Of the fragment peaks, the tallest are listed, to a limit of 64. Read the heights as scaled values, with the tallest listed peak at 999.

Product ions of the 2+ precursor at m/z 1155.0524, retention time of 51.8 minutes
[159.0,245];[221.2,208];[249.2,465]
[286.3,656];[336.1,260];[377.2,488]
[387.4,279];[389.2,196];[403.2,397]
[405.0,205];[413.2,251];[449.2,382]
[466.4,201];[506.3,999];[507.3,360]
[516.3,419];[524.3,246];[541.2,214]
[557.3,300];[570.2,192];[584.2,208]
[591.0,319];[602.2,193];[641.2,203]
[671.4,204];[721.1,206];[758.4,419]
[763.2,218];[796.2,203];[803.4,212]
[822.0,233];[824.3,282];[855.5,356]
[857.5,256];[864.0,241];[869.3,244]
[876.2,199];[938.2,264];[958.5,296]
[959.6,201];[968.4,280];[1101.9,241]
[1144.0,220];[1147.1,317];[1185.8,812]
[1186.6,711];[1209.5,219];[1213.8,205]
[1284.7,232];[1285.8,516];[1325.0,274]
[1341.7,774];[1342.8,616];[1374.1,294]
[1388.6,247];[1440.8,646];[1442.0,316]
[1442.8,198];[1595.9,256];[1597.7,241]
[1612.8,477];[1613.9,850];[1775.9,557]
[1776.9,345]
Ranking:
- IGDTFYGDVGVINAESFFTEK	99%
Mods: none | Elemental formula: C106H153N23O35 | Error: +0.1 ppm | Matched intensity: 46% | Backbone bonds with an ion: 13 of 20 | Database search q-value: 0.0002 | Protein match: NADH dehydrogenase (Ubiquinone) 24 kDa subunit (Ccel_2301, B8I4Y4) | Protein positions: 56-76 | Protein's organism: Ruminiclostridium cellulolyticum | Measured neutral mass: 2308.090 Da | Order taken from the database: I1-D3, G7-D8, I12-N13, A14-E15, T19-K21
Identified fragments:
[159.0,245] (?);[221.2,208] (?);[249.2,465] (?)
[286.3,656] (b3);[336.1,260] (?);[377.2,488] (y3)
[387.4,279] (b4);[389.2,196] (?);[403.2,397] (?)
[405.0,205] (?);[413.2,251] (?);[449.2,382] (?)
[466.4,201] (?);[506.3,999] (a5 or y4-H2O);[507.3,360] (?)
[516.3,419] (b5-H2O);[524.3,246] (y4);[541.2,214] (?)
[557.3,300] (?);[570.2,192] (?);[584.2,208] (?)
[591.0,319] (?);[602.2,193] (?);[641.2,203] (?)
[671.4,204] (y5);[721.1,206] (y13++);[758.4,419] (y6)
[763.2,218] (?);[796.2,203] (?);[803.4,212] (?)
[822.0,233] (?);[824.3,282] (?);[855.5,356] (?)
[857.5,256] (?);[864.0,241] (?);[869.3,244] (b8)
[876.2,199] (?);[938.2,264] (?);[958.5,296] (y8)
[959.6,201] (y8 13C);[968.4,280] (b9);[1101.9,241] (?)
[1144.0,220] (?);[1147.1,317] (?);[1185.8,812] (y10)
[1186.6,711] (y10 13C);[1209.5,219] (?);[1213.8,205] (?)
[1284.7,232] (y11);[1285.8,516] (?);[1325.0,274] (?)
[1341.7,774] (y12);[1342.8,616] (y12 13C);[1374.1,294] (?)
[1388.6,247] (?);[1440.8,646] (y13);[1442.0,316] (?)
[1442.8,198] (?);[1595.9,256] (?);[1597.7,241] (?)
[1612.8,477] (y15);[1613.9,850] (?);[1775.9,557] (y16)
[1776.9,345] (y16 13C)

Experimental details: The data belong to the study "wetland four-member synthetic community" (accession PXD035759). Conditions of this sample: organism: Ruminiclostridium cellulolyticum + Desulfovibrio vulgaris + Methanospirillum hungatei + Methanosaeta concilii; strain: H10 + Hildenborough + JF-1 + GP6; material: cells (quad-culture cell pellet); medium: modified VM medium with 10 g/L cellulose. Digestion: trypsin. Acquisition: HCD on LTQ Orbitrap Elite. Fragment m/z values are accurate only to about 0.5.